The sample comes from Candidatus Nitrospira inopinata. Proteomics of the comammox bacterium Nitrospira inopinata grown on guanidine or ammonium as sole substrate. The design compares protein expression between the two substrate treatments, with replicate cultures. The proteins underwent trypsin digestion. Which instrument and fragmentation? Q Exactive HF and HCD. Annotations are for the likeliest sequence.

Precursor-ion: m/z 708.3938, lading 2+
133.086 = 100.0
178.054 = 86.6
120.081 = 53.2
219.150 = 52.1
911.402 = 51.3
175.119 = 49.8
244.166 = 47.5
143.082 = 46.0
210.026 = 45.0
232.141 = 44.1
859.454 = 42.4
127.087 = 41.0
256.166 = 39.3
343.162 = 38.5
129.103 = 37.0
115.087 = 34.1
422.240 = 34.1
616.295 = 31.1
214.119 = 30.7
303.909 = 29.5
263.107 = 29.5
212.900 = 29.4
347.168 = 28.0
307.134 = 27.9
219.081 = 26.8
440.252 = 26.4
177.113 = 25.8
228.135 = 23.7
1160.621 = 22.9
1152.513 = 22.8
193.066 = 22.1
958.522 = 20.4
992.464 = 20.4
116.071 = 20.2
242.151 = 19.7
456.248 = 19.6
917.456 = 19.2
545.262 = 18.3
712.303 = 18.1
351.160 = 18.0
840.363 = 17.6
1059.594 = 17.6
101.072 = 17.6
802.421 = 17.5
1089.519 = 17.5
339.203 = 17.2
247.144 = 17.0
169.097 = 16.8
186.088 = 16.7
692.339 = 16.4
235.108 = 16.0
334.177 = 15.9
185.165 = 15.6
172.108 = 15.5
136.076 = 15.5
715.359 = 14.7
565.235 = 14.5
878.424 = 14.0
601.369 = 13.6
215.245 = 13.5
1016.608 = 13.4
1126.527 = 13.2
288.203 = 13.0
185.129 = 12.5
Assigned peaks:
244.166  y2 +PK
859.454  y8
958.522  y9 +V
1160.621  y11 +TT
143.082  b1 +[+43.0058]-V
256.166  b2 +I
129.103  y1-18
339.203  b3-18
440.252  b4-18
115.087  a1
Candidates, best first:
1. [+43.0058]-VITTVGSDDKIPK 0.80